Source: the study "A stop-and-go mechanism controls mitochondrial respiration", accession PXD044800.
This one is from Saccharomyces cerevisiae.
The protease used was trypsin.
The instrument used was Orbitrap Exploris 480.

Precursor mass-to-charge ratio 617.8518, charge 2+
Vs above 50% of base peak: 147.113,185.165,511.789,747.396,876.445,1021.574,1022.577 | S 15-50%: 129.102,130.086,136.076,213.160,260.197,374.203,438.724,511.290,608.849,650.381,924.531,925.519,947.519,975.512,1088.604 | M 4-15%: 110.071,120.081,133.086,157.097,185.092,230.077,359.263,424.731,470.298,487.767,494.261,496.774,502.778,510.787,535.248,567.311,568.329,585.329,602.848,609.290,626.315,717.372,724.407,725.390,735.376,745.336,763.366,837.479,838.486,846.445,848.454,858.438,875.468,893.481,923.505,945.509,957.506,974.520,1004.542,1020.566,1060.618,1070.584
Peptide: VLPSIVNEVLK with an aluminium ion in place of three protons (+23.958 Da); the site is not settled - 90%
Organism: Saccharomyces cerevisiae
Peaks accounted for:
129.102  y1-H2O
130.086  y1-NH3
147.113  y1
185.165  a2
213.160  b2
260.197  y2
359.263  y3
494.261  y4-H2O
502.778  y9-H2O^2
511.290  int(PSIVN)
568.329  y10^2
608.849  precursor-H2O^2
609.290  y5-NH3
626.315  y5
725.390  y6
848.454  a8
858.438  b8-H2O
876.445  b8
947.519  a9
957.506  b9-H2O
975.512  b9
1004.542  y9-H2O
1070.584  b10-H2O
1088.604  b10